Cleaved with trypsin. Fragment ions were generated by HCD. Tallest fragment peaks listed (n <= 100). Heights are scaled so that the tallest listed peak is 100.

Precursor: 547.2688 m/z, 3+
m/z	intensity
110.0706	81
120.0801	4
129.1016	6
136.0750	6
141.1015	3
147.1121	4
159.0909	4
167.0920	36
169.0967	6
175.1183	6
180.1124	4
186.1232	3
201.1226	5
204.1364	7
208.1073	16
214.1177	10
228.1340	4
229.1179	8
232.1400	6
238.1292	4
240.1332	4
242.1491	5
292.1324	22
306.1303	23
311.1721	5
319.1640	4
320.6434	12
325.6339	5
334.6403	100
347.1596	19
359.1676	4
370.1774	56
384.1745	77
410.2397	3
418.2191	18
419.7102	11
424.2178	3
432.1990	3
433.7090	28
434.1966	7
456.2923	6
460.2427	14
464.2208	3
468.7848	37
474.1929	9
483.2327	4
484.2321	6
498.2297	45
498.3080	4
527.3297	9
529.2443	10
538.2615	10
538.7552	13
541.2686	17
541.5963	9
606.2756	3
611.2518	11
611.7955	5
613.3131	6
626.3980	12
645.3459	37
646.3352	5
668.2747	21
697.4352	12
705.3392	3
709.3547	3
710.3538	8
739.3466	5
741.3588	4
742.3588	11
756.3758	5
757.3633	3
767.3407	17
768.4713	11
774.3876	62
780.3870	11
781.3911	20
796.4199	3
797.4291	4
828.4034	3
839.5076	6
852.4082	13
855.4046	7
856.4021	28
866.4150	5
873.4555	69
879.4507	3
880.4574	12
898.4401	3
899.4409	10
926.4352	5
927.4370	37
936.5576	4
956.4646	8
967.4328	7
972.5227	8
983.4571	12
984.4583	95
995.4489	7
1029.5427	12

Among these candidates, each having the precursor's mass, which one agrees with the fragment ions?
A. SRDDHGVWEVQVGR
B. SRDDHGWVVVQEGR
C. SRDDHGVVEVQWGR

SRDDHGVVEVQWGR, labeled C. Compare the matched b and y ions: 13 for A, 10 for B and 21 for C.

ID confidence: 0.99
Assignments:
| m/z | ion |
|---|---|
| 175.1183 | y(1)+ +R |
| 232.1400 | y(2)+ +G |
| 418.2191 | y(3)+ +W |
| 645.3459 | y(5)+ +VQ |
| 774.3876 | y(6)+ +E |
| 873.4555 | y(7)+ +V |
| 972.5227 | y(8)+ +V |
| 1029.5427 | y(9)+ +G |
| 359.1676 | b(3)+ +SRD |
| 474.1929 | b(4)+ +D |
| 611.2518 | b(5)+ +H |
| 306.1303 | b(5)++ |
| 668.2747 | b(6)+ +G |
| 334.6403 | b(6)++ |
| 767.3407 | b(7)+ +V |
| 384.1745 | b(7)++ |
| 866.4150 | b(8)+ +V |
| 433.7090 | b(8)++ |
| 995.4489 | b(9)+ +E |
| 498.2297 | b(9)++ |
| 611.7955 | b(11)++ +VQ |
| 756.3758 | y(6)-H2O+ |
| 757.3633 | y(6)-NH3+ |
| 325.6339 | b(6)-H2O++ |
| 538.7552 | b(10)-H2O++ |
| 739.3466 | a(7)+ |
| 541.2686 | parent-H2O+++ |
| 541.5963 | parent-NH3+++ |
| 201.1226 | int VE-CO |
| 228.1340 | int VQ |
| 229.1179 | int VE |
| 110.0706 | Imm-H |
| 159.0909 | Imm-W |
Likely co-fragmented peptide: GGVVADAVGYGK [z=2] - y(1)+ 147.1121, b(3)+ 214.1177, y(4)+ 424.2178, y(7)+ 709.3547, y(8)+ 780.3870, y(9)+ 879.4507